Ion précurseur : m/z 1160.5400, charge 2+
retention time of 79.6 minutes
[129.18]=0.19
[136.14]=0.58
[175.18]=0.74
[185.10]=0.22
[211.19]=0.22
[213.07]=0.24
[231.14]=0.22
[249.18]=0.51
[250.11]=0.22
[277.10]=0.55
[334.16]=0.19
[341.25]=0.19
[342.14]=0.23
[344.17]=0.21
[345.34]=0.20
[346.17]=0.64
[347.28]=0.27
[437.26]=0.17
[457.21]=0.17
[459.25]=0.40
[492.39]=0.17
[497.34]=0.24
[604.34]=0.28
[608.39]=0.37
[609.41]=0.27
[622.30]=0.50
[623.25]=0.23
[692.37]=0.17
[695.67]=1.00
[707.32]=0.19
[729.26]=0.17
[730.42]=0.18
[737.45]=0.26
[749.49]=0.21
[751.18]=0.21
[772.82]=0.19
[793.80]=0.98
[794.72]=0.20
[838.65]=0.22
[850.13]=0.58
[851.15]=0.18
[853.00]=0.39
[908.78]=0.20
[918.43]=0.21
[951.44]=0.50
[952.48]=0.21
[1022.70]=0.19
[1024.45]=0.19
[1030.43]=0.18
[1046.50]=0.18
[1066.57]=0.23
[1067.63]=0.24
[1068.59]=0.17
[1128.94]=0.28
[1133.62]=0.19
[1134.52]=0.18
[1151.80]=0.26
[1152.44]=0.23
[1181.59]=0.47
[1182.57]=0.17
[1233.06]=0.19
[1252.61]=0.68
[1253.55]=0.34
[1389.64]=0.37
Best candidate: YLTEDLPVHADDLTEFNGDR
Confidence: near certain, 99%
Close rivals: none
Molecular formula: C101H150N26O37
Theoretical neutral mass: 2319.0655 Da
Neutral mass: 2319.065 Da
Residues whose order the peaks leave open: Y1-L2, T3-D5, P7-V8, L13-T14, F16-D19
Explained peaks:
695.67	y12^2
793.80	y14^2
175.18	y1
1252.61	y11
850.13	y15^2
277.10	b2
249.18	a2
622.30	b5
951.44	y8
1181.59	y10
1389.64	y12
608.39	y5
1253.55	y11+i
604.34	b5-H2O
1151.80	parent-H2O^2
737.45	y6
1066.57	y9
623.25	b5+i
952.48	y8+i
1022.70	y18^2
707.32	a6
1182.57	y10+i
1068.59	b9

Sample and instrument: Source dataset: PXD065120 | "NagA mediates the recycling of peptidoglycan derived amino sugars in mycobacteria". The sample derives from Mycolicibacterium smegmatis. Recorded for this sample: material: whole cells; medium: Middlebrook 7H9; time: mid-exponential phase (OD600 0.8); genotype: wild type. The proteins had been digested by trypsin. Run on Orbitrap Fusion. The fragment scans are low resolution (about ±0.5 m/z).